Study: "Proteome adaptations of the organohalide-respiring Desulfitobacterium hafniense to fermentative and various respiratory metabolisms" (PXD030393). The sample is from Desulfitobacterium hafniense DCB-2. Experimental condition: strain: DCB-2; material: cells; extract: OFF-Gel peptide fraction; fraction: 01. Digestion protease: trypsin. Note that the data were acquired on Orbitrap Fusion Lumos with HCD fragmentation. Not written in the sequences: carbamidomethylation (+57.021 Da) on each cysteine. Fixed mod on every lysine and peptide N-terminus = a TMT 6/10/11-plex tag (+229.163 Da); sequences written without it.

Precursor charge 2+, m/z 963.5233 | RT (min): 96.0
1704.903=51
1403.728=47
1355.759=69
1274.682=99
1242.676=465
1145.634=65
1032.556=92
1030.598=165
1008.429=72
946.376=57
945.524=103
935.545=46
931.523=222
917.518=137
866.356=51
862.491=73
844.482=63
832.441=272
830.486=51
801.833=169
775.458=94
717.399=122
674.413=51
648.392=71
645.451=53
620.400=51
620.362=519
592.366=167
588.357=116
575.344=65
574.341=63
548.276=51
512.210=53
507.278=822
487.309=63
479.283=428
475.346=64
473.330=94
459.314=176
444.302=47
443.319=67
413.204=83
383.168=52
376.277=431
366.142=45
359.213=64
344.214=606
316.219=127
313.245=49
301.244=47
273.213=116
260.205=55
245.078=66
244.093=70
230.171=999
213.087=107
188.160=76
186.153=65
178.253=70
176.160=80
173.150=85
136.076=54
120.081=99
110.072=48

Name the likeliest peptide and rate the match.
1. NYLPDLSIEEM[Oxidation]K: 99%

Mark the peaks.
136.076  immonium Y
213.087  internal-PD
230.171  whole tag
316.219  a1
344.214  b1
376.277  y1
413.204  internal-PDLS
459.314  y2-CH4SO
479.283  a2
507.278  b2
588.357  y3-CH4SO
592.366  a3
620.362  b3
717.399  y4-CH4SO
830.486  y5-CH4SO
832.441  b5
917.518  y6-CH4SO
931.523  parent-CH4SO++
945.524  b6
1030.598  y7-CH4SO
1032.556  b7
1145.634  b8
1242.676  y9-CH4SO
1274.682  b9
1355.759  y10-CH4SO
1403.728  b10

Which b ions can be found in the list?
b1, b2, b3, b5, b6, b7, b8, b9 and b10.